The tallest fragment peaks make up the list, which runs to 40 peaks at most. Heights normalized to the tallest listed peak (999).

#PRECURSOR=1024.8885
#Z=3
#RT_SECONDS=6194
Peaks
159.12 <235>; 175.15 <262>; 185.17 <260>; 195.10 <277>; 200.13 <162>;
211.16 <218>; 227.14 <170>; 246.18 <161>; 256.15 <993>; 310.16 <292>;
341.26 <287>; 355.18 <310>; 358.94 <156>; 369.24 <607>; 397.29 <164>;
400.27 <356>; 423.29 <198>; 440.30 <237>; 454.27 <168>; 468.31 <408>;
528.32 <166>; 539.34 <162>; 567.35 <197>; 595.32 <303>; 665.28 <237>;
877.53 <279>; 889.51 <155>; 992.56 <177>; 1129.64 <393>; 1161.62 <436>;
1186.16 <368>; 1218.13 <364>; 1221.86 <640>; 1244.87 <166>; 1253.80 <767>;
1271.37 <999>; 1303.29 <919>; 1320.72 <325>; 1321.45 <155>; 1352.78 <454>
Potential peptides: {"AALLVVALSERPDLLM[Oxidation]AATEDVLHQPQR": "90%"}
Mods: oxidation on M16
Formula: C134H226N38O42S
Precursor mass error: -0.0 ppm
Matched intensity: 57%
Cleavages seen: 12 of 27
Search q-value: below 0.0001
Order taken from the database: A1-L3, S9-E20, V22-L23, P26-Q27
Fragment matches:
175.15	y1
400.27	y3
528.32	y4
665.28	y5
877.53	y7
992.56	y8
1161.62	y20++
1218.13	y21++
1253.80	y22++
1303.29	y23++
1352.78	y24++
256.15	b3
369.24	b4
185.17	b4++
468.31	b5
567.35	b6
1244.87	y22-H2O++
341.26	a4
440.30	a5
539.34	a6

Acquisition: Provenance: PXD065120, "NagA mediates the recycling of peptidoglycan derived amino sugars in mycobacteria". This sample is of Mycolicibacterium smegmatis origin. Experimental condition: material: whole cells; medium: Middlebrook 7H9; time: mid-exponential phase (OD600 0.8); genotype: wild type. The sample was digested using trypsin. Run on Orbitrap Fusion. Low-resolution MS/MS; allow 0.5 m/z on fragment masses.